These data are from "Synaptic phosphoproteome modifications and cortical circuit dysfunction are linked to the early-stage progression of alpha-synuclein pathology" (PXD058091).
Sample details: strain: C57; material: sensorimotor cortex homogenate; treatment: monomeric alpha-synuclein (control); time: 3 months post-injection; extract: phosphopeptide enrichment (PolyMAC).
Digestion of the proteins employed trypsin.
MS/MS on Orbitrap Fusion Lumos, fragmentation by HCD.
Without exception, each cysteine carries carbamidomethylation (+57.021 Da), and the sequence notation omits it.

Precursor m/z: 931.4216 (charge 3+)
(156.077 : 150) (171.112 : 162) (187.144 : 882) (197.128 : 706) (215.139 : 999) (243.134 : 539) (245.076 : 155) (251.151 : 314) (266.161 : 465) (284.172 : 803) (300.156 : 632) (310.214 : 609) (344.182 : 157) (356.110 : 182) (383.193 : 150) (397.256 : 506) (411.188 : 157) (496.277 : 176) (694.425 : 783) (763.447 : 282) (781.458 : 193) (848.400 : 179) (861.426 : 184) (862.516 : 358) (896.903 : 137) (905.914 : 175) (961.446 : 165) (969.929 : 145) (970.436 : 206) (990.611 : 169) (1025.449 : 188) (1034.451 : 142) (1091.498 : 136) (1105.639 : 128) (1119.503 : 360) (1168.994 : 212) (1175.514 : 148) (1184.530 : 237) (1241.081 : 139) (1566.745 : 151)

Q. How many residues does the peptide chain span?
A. The peptide has 24 residues.

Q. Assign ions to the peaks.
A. internal-GL (171.112); a2 (187.144); b2-H2O (197.128); b2 (215.139); internal-LE (243.134); internal-ED (245.076); internal-LH (251.151); y2-H2O (266.161); y2 (284.172); internal-LEG (300.156); b3-H2O (310.214); internal-TLE (344.182); y3 (397.256); b5-H2O (496.277); y6 (694.425); y7-H3PO4 (763.447); y7 (861.426); y8-H3PO4 (862.516); y17-H3PO4++ (969.929); y17-H3PO4++ isotope (970.436); y9-H3PO4 (990.611); y18-H3PO4++ (1034.451); y10-H3PO4 (1105.639); y20-H3PO4++ (1119.503)

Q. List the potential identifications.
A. LTLEGLEEDEDDDDDKVS[+79.9663]PTVLHK
Probability correct: 99%
Close rivals: n/a